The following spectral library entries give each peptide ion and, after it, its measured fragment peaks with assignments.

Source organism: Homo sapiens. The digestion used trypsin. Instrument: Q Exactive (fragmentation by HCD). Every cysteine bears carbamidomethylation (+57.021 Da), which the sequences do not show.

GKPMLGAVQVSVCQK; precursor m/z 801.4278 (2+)
120.081 79
129.102 440 y1-H2O
130.086 71 y1-NH3
133.043 83 C(cam) immonium
136.075 999
147.112 123 y1
153.102 178
175.119 144
186.123 113 b2
201.105 307
204.134 158
207.112 320
226.118 80
228.134 110
229.100 380
235.107 565
235.143 287
258.144 93 y2-NH3
263.138 162
289.096 132
319.161 180
325.186 77
334.175 135
342.184 135
353.148 110
367.197 94
398.169 431
435.201 292 y3
448.206 69
469.239 81
470.242 133
516.222 179
533.249 376
534.264 143 y4
569.311 90
586.345 74
621.301 267 y5
638.333 72 b7-NH3
661.307 112
697.367 67
708.870 105 y13(2+)
720.372 156 y6
758.331 79
821.336 273
831.403 119 y7-NH3
848.432 112 y7
866.420 82
892.374 632
947.492 152 y8
973.441 138
1007.401 736
1018.540 76 y9
1029.484 72
1060.492 176
1075.555 349 y10
1106.469 866
1144.501 87
1188.642 216 y11
1205.539 313
1245.554 95
1319.681 65 y12
1368.604 127
1416.712 76 y13
1417.720 91 y13 isotope
Conf.: 99%